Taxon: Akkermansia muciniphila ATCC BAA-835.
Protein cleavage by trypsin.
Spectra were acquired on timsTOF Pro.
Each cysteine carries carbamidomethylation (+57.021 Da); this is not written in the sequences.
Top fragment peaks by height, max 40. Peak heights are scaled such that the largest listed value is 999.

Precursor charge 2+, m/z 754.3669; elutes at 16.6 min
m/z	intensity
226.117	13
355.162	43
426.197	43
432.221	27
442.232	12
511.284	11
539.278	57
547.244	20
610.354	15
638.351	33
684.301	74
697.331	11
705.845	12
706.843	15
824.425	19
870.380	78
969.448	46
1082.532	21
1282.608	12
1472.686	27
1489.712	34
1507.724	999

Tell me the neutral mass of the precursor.
1506.719 Da, where the mass equals 2 times (m/z − 1.00728).

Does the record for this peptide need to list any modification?
The answer is no.

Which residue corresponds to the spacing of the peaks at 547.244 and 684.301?
The gap amounts to 137.057; the matching residue is histidine (H) at residue mass 137.059.

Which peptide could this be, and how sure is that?
PQEALVWHDGAER
Assignment confidence: 0.99

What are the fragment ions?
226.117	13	b2
355.162	43	b3
426.197	43	b4
432.221	27	y4
442.232	12	?
511.284	11	a5
539.278	57	b5
547.244	20	y5
610.354	15	a6
638.351	33	b6
684.301	74	y6
697.331	11	y12-NH3^2+
705.845	12	y12^2+
706.843	15	?
824.425	19	b7
870.380	78	y7
969.448	46	y8
1082.532	21	y9
1282.608	12	y11
1472.686	27	?
1489.712	34	?
1507.724	999	precursor

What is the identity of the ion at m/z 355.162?
The signal at m/z 355.162 corresponds to b3, namely the first 3 residues (PQE), charge 1+.